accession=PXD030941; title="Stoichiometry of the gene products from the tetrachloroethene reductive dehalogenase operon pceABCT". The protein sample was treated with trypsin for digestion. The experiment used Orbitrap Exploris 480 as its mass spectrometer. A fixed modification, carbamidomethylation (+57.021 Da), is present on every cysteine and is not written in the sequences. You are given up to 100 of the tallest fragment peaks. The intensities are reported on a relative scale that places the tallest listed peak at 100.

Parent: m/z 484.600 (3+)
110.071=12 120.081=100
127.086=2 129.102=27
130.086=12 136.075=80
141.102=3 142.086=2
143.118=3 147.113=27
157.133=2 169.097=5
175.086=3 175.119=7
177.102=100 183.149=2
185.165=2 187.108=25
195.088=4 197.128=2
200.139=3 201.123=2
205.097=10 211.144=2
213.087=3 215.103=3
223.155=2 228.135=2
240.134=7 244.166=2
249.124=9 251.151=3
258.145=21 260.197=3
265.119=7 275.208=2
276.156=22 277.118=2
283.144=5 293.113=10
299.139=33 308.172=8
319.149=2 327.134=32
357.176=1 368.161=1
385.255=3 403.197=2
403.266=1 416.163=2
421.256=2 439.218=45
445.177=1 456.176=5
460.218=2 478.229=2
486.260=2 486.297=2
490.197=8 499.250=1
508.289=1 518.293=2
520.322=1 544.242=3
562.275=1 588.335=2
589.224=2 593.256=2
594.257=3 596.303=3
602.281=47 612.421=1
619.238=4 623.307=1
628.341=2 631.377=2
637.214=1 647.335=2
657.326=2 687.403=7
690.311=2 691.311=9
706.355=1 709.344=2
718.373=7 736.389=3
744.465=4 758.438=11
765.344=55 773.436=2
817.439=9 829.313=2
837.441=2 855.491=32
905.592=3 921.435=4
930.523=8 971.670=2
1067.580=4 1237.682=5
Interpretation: DVLGHLVAEDQKK
Reliability: 90%
Modifications: none
Monoisotopic mass: 1450.7780 Da
Matched intensity: 16%
Backbone bonds with an ion: 10 of 12
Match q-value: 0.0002
Measured neutral mass: 1450.778 Da
Specificity: one end was not made by the enzyme
Assigned peaks:
ion	m/z
imm. H	110.07
y1-H2O	129.10
y1-NH3	130.09
y1	147.11
a2	187.11
b2	215.10
y2	275.21
y3-H2O	385.26
y3	403.27
y4	518.29
y5	647.34
y6	718.37
y7	817.44
y8	930.52
y9	1067.58
y11	1237.68